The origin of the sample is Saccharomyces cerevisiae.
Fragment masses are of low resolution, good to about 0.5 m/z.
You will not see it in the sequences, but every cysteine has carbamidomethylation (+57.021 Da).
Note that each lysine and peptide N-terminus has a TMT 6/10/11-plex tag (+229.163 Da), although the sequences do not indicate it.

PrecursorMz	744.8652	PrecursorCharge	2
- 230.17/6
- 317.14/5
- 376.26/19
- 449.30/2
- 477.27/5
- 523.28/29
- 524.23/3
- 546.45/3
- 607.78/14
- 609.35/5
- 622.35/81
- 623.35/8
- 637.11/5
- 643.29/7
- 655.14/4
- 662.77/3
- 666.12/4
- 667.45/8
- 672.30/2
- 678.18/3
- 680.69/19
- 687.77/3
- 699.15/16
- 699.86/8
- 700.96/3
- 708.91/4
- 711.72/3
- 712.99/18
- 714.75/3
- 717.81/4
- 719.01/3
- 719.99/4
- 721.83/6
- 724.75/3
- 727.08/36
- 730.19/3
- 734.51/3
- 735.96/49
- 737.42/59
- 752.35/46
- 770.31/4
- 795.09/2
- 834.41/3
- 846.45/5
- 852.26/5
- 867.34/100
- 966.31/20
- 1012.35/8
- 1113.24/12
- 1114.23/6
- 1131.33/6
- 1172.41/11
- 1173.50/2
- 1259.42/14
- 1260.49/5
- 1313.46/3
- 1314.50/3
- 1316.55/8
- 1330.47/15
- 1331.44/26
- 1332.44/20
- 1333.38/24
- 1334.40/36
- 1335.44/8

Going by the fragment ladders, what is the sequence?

In neutral form, the 2+ precursor at m/z 744.8652 has a mass of 1487.716 Da.

Here is the y series, read from the C-terminus and starting from water plus a proton (19.018):
y1 376.26: +357.24 = K(+229.16)
y2 523.28: +147.02 = F
y3 622.35: +99.07 = V
y4 737.42: +115.07 = D
y6 1012.35: +274.93 = possibly C(+57.02) + D, or F + Q, or M(+15.99) + Q (order not shown)
y7 1172.41: +160.06 = C(+57.02)
Step from the final y ion to the whole peptide (MH+): 316.31 = S with the terminal +229.16

b ions in order from the N-terminus, measured from a proton (1.007):
b1 317.14: +316.13 = S with the terminal +229.16
b2 477.27: +160.13 = C(+57.02)
b3 637.11: +159.84 = C(+57.02)
b4 752.35: +115.24 = D
b5 867.34: +114.99 = D
b6 966.31: +98.97 = V
From the last b ion up to MH+ less water: 504.40 = possibly F + K(+229.16), or K(+229.16) + M(+15.99) (order not shown)

The peptide matched here is SCCDDVFK; its mass is calculated as 1487.715 Da.

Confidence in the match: very strong
Assignments:
m/z 376.26: y1+ +K
m/z 523.28: y2+ +F
m/z 622.35: y3+ +V
m/z 737.42: y4+ +D
m/z 1012.35: y6+ +CD
m/z 1172.41: y7+ +C
m/z 317.14: b1+ +S
m/z 477.27: b2+ +C
m/z 637.11: b3+ +C
m/z 752.35: b4+ +D
m/z 867.34: b5+ +D
m/z 966.31: b6+ +V
m/z 834.41: y5-H2O+
m/z 449.30: a2+
m/z 609.35: a3+
m/z 735.96: precursor-H2O++
m/z 524.23: y2+ iso1
m/z 623.35: y3+ iso1
m/z 1173.50: y7+ iso1